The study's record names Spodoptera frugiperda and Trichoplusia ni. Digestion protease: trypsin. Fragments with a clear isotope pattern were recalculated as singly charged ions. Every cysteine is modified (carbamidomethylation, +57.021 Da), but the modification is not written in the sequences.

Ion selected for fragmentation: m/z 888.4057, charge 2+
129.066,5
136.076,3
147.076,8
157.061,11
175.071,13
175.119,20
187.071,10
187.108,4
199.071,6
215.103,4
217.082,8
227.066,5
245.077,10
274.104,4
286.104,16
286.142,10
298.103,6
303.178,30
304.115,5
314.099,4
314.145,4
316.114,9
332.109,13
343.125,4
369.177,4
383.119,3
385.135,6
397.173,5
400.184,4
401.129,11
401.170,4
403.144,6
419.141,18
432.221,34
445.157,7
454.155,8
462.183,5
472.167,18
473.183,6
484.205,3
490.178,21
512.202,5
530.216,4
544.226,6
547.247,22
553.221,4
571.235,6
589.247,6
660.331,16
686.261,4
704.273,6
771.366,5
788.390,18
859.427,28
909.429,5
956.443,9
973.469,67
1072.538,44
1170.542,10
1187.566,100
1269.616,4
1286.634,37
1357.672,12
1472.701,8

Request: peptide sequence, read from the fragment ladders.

A neutral mass of 1774.797 Da follows from the precursor at m/z 888.4057 with charge 2+.

Reading from the C-terminal end, the y series starts at water plus a proton (19.018):
y1 175.119: +156.101 = R
y2 303.178: +128.059 = Q
y3 432.221: +129.043 = E
y4 547.247: +115.026 = D
y5 660.331: +113.084 = L/I
y6 788.390: +128.059 = Q
y7 859.427: +71.037 = A
y8 973.469: +114.042 = N
y9 1072.538: +99.069 = V
y10 1187.566: +115.028 = D
y11 1286.634: +99.068 = V
y12 1357.672: +71.038 = A
y13 1472.701: +115.029 = D
Going from the last y ion to the whole peptide (MH+): 303.10 = an unresolved gap

The b series goes from the N-terminus, and its starting value is a proton (1.007):
b2 175.071: +174.064 = tentatively S + S
b3 304.115: +129.044 = E
b4 419.141: +115.026 = D
b5 490.178: +71.037 = A
b6 589.247: +99.069 = V
b7 704.273: +115.026 = D

What the steps support is [174.064]EDAVDVNAQLDEQR; they leave the rest open. Any L could be I.

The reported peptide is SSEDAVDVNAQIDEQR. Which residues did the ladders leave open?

174.064: SS, 174.064 by calculation
Total: 1774.797 Da calculated, 1774.797 Da from the precursor.

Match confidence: firm
Peak annotations: 147.076 = a2, 157.061 = b2-18, 175.071 = b2, 175.119 = y1, 187.071 = internal DA, 187.108 = internal VD-28, 199.071 = internal SE-18, 215.103 = internal VD, 217.082 = internal SE, 227.066 = internal ED-18, 245.077 = internal ED, 286.104 = b3-18, 286.142 = internal DAV, 298.103 = internal EDA-18, 303.178 = y2, 304.115 = b3, 314.099 = internal SED-18, 314.145 = internal NAQ, 316.114 = internal EDA, 332.109 = internal SED, 400.184 = internal DVNA, 401.129 = b4-18, 403.144 = internal SEDA, 419.141 = b4, 432.221 = y3, 462.183 = a5, 472.167 = b5-18, 490.178 = b5, 530.216 = y4-17, 547.247 = y4, 571.235 = b6-18, 589.247 = b6, 660.331 = y5, 686.261 = b7-18, 704.273 = b7, 771.366 = y6-17, 788.390 = y6, 859.427 = y7, 956.443 = y8-17, 973.469 = y8, 1072.538 = y9, 1170.542 = y10-17, 1187.566 = y10, 1269.616 = y11-17, 1286.634 = y11, 1357.672 = y12, 1472.701 = y13